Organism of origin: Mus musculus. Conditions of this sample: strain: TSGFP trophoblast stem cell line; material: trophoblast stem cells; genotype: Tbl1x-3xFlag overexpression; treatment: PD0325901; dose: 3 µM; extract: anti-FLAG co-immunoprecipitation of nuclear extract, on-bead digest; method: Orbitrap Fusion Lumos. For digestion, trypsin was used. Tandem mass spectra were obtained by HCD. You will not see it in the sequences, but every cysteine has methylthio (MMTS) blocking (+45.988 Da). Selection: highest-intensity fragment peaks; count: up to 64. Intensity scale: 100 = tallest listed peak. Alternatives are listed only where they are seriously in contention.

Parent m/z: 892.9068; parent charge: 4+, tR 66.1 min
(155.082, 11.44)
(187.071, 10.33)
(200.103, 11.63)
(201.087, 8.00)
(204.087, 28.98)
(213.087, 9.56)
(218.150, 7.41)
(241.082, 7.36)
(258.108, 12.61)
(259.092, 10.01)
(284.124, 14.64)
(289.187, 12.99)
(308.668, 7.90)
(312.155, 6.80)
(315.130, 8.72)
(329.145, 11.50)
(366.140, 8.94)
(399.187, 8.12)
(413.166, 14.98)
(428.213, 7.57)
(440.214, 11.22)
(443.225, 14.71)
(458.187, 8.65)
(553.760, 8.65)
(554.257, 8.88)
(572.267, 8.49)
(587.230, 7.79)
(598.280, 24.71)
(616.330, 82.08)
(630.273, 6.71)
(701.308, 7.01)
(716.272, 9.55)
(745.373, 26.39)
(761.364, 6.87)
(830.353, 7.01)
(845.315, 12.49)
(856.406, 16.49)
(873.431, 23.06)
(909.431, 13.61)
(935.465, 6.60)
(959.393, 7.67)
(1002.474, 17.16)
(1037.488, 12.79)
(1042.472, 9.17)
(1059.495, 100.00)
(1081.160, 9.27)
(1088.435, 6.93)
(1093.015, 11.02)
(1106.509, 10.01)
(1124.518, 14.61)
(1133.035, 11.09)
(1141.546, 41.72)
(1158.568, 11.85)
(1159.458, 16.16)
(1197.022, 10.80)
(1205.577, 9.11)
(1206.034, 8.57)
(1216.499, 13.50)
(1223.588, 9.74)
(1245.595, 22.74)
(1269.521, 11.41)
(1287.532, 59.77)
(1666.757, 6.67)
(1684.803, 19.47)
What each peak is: 218.150 y2 +AK, 289.187 y3 +A, 616.330 y6 +PTE, 308.668 y6²⁺, 745.373 y7 +E, 873.431 y8 +Q, 1002.474 y9 +E, 1059.495 y10 +G, 1158.568 y11 +V, 1245.595 y12 +S, 1684.803 y16, 935.465 y18²⁺ +GK, 1093.015 y21²⁺ +GEE, 1141.546 y22²⁺ +P, 761.364 y22³⁺, 1205.577 y24²⁺ +GA, 200.103 b3 +AGA, 329.145 b4 +E, 458.187 b5 +E, 587.230 b6 +E, 716.272 b7 +E, 845.315 b8 +E, 1216.499 b12, 1287.532 b13 +A, 1206.034 b24²⁺, 856.406 y8-NH3, 428.213 y8-H2O²⁺, 1042.472 y10-NH3, 1133.035 y22-NH3²⁺, 1269.521 b13-H2O, 1197.022 b24-H2O²⁺, 155.082 PG internal, 187.071 GE internal, 201.087 AE internal, 213.087 PD internal, 241.082 EE-H2O internal, 258.108 EQ internal, 259.092 EE internal, 284.124 PGE internal, 312.155 PDV internal, 315.130 GEQ internal, 399.187 PTEA internal, 413.166 PGEE internal, 440.214 PDVQ internal, 598.280 PGEEGK internal
Peptide matches:
* AGAEEEEEKGEGAPGEEGKPDVQSVGEQEPTEAAK, probability 99%
Mods: none | Chemical formula: C146H230N40O64 | Matched intensity: 79% | Backbone bonds with an ion: 21 of 34 | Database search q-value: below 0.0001 | Protein: Zinc finger CCCH domain-containing protein 18 (Zc3h18, Q0P678) | Protein positions: 146-180 | Species: Mus musculus